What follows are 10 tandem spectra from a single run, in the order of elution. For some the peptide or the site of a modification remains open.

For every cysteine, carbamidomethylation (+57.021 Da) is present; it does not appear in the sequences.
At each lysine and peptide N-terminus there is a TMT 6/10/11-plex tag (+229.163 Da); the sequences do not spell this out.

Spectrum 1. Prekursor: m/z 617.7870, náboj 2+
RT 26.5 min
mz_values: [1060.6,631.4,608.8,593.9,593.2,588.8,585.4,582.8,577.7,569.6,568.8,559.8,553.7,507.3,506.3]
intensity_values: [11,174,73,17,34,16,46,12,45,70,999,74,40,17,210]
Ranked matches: {"ASSS[Phospho]SPYAR": 0.25, "AS[Phospho]SSSPYAR": 0.25, "ASS[Phospho]SSPYAR": 0.20, "ASSSS[Phospho]PYAR": 0.15}
The site of the modification is ambiguous.
Peaks accounted for for the first candidate:
568.8  prec-H3PO4^2
506.3  y4
631.4  b5-H3PO4
608.8  prec-H2O^2
593.2  y5
507.3  y4+i
1060.6  b8

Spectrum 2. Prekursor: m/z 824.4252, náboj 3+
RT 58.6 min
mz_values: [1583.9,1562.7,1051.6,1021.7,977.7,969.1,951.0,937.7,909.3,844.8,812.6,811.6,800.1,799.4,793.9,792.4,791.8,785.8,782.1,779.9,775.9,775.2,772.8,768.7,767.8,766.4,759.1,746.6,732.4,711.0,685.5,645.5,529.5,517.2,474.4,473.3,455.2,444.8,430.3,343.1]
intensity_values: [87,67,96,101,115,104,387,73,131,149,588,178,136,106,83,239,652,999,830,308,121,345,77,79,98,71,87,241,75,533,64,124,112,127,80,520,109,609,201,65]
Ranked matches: {"KEGDGSATTDAAPATS[Phospho]PK": 0.85}
Residues whose order the peaks leave open: K1-D4, G5-D10, A14-S16, P17-K18
Peaks accounted for:
782.1  b12^2
791.8  prec-H3PO4^3
444.8  b4^2
812.6  y5
711.0  b10^2
473.3  y2
951.0  b16-H3PO4^2
746.6  b11^2
792.4  y14^2
811.6  y6-H3PO4
909.3  y6
517.2  b6^2 or y8-H2O^2
455.2  y2-H2O or y6^2
1051.6  y8
1583.9  y14
474.4  y2+i
772.8  b12-H2O^2
1562.7  b12

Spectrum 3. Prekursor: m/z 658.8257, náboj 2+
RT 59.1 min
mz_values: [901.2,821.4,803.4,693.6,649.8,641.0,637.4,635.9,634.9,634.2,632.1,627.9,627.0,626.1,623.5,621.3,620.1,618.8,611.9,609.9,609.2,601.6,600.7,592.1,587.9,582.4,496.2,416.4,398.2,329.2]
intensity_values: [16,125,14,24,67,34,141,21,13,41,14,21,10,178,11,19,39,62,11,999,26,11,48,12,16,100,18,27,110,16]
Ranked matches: {"VS[Phospho]PSPTTYR": 0.75, "VSPS[Phospho]PTTYR": 0.10}
The site of the modification is ambiguous.
Peaks accounted for for the first candidate:
609.9  prec-H3PO4^2
637.4  y5
821.4  y7
398.2  b2-H3PO4
582.4  b4-H3PO4
649.8  prec-H2O^2

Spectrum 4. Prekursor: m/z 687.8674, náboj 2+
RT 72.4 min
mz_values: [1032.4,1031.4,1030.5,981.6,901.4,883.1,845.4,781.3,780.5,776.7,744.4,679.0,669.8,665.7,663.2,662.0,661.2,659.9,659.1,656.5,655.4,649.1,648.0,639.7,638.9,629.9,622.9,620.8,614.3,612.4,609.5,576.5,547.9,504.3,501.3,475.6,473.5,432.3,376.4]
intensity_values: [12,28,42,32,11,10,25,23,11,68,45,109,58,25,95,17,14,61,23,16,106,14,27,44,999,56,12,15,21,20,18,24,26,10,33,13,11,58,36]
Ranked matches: {"SDS[Phospho]LSTVK": 0.90, "S[Phospho]DSLSTVK": 0.05}
The site of the modification is ambiguous.
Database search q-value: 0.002 | Residues whose order the peaks leave open: S1-D2, S3-S5, T6-V7
Peaks accounted for for the first candidate:
638.9  prec-H3PO4^2
679.0  prec-H2O^2
432.3  b2
376.4  y1
501.3  b3-H3PO4
981.6  b7-H2O
576.5  y3
781.3  b5-H2O
614.3  b4-H3PO4

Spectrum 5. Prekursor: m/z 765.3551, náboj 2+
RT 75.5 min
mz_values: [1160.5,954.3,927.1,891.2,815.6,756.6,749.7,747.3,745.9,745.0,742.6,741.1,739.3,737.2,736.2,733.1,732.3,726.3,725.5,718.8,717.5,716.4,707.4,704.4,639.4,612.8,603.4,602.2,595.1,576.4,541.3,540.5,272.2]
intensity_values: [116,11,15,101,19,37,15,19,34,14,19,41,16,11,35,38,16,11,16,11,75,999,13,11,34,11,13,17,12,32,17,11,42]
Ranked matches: {"GSSDSLDSLS[Phospho]PR": 0.75, "GSSDSLDS[Phospho]LSPR": 0.15}
The site of the modification is ambiguous.
Peaks accounted for for the first candidate:
716.4  prec-H3PO4^2
1160.5  b10-H3PO4
891.2  b7
272.2  y2
756.6  prec-H2O^2
736.2  y6-H2O
639.4  y5
576.4  b4
541.3  y5-H3PO4

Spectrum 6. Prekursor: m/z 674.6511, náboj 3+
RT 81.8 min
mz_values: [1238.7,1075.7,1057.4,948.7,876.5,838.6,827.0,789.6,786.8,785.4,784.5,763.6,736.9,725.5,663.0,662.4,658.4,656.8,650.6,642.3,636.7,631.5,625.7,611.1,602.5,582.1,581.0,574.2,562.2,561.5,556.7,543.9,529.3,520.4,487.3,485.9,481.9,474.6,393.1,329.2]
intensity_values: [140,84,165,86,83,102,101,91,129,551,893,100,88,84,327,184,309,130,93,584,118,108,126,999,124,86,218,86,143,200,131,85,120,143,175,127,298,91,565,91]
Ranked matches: {"SSSVGS[Phospho]SSSYPISSAGPR": 0.20, "SSS[Phospho]VGSSSSYPISSAGPR": 0.20, "SS[Phospho]SVGSSSSYPISSAGPR": 0.15, "SSSVGSS[Phospho]SSYPISSAGPR": 0.15}
The site of the modification is ambiguous.
Peaks accounted for for the first candidate:
611.1  b10-H2O^2
784.5  y8
642.3  prec-H3PO4^3
393.1  y8^2
785.4  y8+i
561.5  y11^2
487.3  y5
1057.4  b9-H2O
1238.7  b10
529.3  b9-H2O^2
838.6  b15-H2O^2
827.0  b16-H3PO4^2
474.6  y9^2
329.2  y3
574.2  y6

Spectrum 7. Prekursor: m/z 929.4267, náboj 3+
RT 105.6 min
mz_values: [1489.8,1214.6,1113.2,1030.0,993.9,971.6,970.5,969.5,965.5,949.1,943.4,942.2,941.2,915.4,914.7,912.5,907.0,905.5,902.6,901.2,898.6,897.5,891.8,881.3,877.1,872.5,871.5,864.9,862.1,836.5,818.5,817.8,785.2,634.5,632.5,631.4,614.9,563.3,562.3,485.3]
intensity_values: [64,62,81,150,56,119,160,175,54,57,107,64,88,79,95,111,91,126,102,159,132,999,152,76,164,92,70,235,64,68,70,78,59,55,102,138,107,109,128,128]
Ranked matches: {"GCDS[Phospho]PDPDTSYVLTPHTEEK": 0.80, "GCDSPDPDTSYVLT[Phospho]PHTEEK": 0.05}
The site of the modification is ambiguous.
Peaks accounted for for the first candidate:
969.5  y6
631.4  b4-H3PO4
485.3  y6^2
562.3  b3
914.7  y14-H2O^2
872.5  y5
941.2  b6
1113.2  y17^2
817.8  y12^2
942.2  b6+i
949.1  b15-H2O^2
634.5  y3

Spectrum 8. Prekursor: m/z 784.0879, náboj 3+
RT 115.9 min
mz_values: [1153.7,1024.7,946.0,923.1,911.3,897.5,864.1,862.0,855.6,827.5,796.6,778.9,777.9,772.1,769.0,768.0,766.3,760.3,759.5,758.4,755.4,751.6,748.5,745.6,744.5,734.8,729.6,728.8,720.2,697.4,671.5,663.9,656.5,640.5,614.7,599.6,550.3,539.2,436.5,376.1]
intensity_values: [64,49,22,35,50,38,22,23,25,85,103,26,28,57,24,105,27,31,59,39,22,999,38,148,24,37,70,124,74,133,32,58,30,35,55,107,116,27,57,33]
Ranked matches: {"KS[Phospho]QSIDEIDVGTYK": 0.65, "KSQS[Phospho]IDEIDVGTYK": 0.35}
The site of the modification is ambiguous.
Peaks accounted for for the first candidate:
751.6  prec-H3PO4^3
697.4  y4
728.8  b9-H3PO4^2
550.3  b6-H3PO4^2
599.6  b6^2
796.6  y5
827.5  b10^2
1153.7  y8
663.9  b7^2
436.5  b4-H3PO4^2
1024.7  y7
640.5  y3
671.5  b8-H3PO4^2
656.5  b2-H3PO4

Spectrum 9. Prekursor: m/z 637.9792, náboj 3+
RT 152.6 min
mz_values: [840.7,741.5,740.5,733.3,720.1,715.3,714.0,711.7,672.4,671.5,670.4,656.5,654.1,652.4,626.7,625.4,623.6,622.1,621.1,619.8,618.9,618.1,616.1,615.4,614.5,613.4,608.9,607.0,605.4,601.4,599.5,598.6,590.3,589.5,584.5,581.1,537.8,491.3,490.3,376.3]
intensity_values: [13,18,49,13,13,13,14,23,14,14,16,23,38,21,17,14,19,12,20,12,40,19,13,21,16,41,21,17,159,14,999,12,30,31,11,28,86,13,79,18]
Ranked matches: {"LQISS[Phospho]PPFDQPMSR": 0.95}
Residues whose order the peaks leave open: L1-S5, P6-Q10, P11-R14
Peaks accounted for:
605.4  prec-H3PO4^3
537.8  y9^2
490.3  y4
740.5  b5-H3PO4
741.5  b5-H3PO4+i
491.3  y4+i

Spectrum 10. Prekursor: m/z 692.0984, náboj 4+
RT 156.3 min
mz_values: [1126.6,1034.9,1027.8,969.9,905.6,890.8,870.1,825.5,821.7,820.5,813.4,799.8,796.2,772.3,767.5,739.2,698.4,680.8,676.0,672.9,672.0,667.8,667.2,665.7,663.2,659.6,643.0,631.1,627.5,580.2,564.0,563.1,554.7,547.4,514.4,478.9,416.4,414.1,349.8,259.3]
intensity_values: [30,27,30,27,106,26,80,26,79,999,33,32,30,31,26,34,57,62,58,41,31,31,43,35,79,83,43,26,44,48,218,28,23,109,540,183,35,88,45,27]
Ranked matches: {"ASPAAAEEAVPEWASCLKS[Phospho]PR": 0.80, "ASPAAAEEAVPEWAS[Phospho]CLKSPR": 0.10}
The site of the modification is ambiguous.
Peaks accounted for for the first candidate:
820.5  y11^2
514.4  b9^2
564.0  b10^2
478.9  b8^2
547.4  y11^3
905.6  y13^2
414.1  b7^2
870.1  y12^2
627.5  b5
1126.6  b10
969.9  y14^2

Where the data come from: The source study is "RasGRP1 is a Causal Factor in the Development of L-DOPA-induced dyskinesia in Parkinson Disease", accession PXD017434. Sample source (organism): Mus musculus. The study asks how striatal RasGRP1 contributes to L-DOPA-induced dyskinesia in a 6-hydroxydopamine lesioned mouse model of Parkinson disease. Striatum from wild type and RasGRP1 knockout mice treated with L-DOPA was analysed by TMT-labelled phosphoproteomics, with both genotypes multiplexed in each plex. The enzyme used for digestion was trypsin. Instrument: Orbitrap Fusion (fragmentation by CID). The fragment scans are low resolution (about ±0.5 m/z).